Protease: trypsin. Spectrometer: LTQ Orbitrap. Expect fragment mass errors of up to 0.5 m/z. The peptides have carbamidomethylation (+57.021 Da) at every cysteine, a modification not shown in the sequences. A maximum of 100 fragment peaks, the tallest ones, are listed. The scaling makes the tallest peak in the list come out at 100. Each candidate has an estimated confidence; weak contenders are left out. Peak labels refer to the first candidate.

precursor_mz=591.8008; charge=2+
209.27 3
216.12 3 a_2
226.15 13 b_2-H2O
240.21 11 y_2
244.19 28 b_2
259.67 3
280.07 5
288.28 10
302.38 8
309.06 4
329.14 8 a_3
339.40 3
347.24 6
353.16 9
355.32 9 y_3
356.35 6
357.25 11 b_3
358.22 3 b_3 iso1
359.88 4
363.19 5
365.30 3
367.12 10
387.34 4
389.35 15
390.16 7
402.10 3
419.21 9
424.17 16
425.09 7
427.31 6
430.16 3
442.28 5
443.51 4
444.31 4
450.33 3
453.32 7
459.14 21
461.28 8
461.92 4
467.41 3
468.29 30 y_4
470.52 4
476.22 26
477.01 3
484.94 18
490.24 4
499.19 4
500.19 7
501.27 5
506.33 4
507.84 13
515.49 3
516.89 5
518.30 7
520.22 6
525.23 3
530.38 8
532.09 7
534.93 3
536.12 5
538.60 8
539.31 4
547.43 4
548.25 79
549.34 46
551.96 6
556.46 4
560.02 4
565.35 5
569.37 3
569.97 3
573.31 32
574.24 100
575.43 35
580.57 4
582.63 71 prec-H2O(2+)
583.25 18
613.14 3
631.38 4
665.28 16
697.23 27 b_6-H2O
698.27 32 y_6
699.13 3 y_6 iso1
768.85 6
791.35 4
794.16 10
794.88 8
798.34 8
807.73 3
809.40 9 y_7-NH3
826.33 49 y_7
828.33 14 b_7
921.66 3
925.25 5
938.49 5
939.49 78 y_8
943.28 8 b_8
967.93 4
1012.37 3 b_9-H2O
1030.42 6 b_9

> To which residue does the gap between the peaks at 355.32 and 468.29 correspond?
The step is 112.97; leucine or isoleucine (L/I) has residue mass 113.08 and matches it.

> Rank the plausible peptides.
DQIQTELDSK(+6.02) - 99%

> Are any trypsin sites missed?
It has none.

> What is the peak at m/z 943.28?
The m/z 943.28 peak is b_8, meaning the first 8 residues (DQIQTELD), charge 1+.

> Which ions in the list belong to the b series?
b2, b3, b7, b8 and b9.